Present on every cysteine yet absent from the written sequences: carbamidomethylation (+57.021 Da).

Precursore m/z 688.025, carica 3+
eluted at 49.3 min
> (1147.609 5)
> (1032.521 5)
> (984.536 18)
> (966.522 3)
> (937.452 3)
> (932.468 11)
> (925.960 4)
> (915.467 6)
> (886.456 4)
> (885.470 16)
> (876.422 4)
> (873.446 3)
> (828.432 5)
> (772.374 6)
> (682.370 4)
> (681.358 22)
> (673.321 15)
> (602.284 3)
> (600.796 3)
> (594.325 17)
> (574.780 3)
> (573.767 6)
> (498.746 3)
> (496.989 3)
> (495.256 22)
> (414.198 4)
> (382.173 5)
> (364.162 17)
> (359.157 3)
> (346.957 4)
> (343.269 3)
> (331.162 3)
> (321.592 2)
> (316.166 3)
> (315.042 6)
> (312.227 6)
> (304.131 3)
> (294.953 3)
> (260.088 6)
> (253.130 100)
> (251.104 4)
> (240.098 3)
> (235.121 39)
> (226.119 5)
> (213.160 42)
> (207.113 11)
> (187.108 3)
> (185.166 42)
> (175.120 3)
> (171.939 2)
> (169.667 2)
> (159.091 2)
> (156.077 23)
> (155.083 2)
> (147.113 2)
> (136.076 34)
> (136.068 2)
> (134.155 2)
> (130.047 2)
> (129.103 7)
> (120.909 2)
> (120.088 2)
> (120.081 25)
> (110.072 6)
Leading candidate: VLVADKSGDVYSFSVLEPH
Reliability: secure
Close rivals: none found
Chemical formula: C94H144N22O30
Calculated mass: 2061.0419 Da
Matched intensity: 75%
Bonds covered: 12 of 18
Protein: tRNA (guanine-N(7)-)-methyltransferase non-catalytic subunit WDR4 (WDR4, P57081)
Location: 117-135
Observed mass: 2061.053 Da
Labelled peaks: 110.072 = imm H, 120.081 = imm F, 136.076 = imm Y, 156.077 = y1, 185.166 = a2, 187.108 = int. SV, 213.160 = b2, 235.121 = y2-H2O, 251.104 = int. YS, 253.130 = y2, 260.088 = int. SGD, 312.227 = b3, 331.162 = int. DKS, 359.157 = int. SGDV, 364.162 = y3-H2O, 382.173 = y3, 495.256 = y4, 594.325 = y5, 681.358 = y6, 828.432 = y7, 885.470 = b9, 915.467 = y8, 966.522 = b10-H2O, 984.536 = b10, 1147.609 = b11

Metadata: This sample is of Homo sapiens origin. The technique used to fragment the peptides was HCD.